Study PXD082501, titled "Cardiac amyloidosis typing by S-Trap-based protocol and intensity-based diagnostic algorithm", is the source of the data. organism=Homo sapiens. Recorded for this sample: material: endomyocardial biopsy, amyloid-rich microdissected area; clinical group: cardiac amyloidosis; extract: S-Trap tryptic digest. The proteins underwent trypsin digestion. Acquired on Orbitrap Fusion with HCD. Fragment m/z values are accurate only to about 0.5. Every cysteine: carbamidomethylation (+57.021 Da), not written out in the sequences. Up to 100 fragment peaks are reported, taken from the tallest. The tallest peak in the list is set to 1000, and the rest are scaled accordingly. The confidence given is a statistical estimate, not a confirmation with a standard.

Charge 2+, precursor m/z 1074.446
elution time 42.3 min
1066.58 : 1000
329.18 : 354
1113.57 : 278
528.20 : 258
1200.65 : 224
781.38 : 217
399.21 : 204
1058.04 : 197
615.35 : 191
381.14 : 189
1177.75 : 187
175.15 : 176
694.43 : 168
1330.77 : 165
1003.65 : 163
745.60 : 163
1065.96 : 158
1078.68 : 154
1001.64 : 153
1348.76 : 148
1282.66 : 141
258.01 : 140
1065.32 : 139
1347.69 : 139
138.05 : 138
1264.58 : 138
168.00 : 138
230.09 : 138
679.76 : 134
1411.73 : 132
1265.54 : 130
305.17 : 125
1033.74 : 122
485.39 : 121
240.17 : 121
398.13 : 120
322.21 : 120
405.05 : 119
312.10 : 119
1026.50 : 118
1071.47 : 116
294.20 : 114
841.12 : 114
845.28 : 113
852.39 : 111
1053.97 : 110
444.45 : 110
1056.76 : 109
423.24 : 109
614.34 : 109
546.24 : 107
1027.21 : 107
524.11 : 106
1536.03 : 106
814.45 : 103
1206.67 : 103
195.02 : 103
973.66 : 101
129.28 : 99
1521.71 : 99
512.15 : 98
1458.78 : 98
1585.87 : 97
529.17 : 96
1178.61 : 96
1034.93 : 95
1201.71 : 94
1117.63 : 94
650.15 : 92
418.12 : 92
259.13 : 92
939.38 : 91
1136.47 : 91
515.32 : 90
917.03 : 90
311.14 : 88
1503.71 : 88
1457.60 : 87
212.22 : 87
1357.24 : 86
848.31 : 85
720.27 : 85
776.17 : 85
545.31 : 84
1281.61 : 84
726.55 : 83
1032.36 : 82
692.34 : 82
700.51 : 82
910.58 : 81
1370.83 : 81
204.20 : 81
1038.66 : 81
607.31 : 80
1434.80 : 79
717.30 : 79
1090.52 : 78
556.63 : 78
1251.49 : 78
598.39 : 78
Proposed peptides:
1. QEASFSSFSSSSASSM(+15.99)TEM(+15.99)K [99%]
Modifications: oxidation on M16 and oxidation on M19
Elemental formula: C86H134N22O38S2
Calculated mass: 2146.8671 Da
Share of listed intensity explained: 22%
Backbone bonds with an ion: 10 of 19
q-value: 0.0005
Taxon: Homo sapiens
Neutral mass: 2146.877 Da
Order not shown by the fragments: Q1-E2, S4-S6, S11-A13, S14-M16, M19-K20
Assignments: {"a2": 230.09, "b2-H2O": 240.17, "b2": 258.01, "y2": 294.20, "b3-H2O": 311.14, "b3-NH3": 312.10, "b3": 329.18, "b4-H2O": 398.13, "b4-NH3": 399.21, "y3": 423.24, "y4": 524.11, "b5-H2O": 545.31, "b5-NH3": 546.24, "b6": 650.15, "b7-NH3": 720.27, "y7": 845.28, "y17++": 910.58, "p-H2O++": 1065.32, "y10": 1090.52, "y12": 1264.58, "y12 isotope": 1265.54, "y13": 1411.73}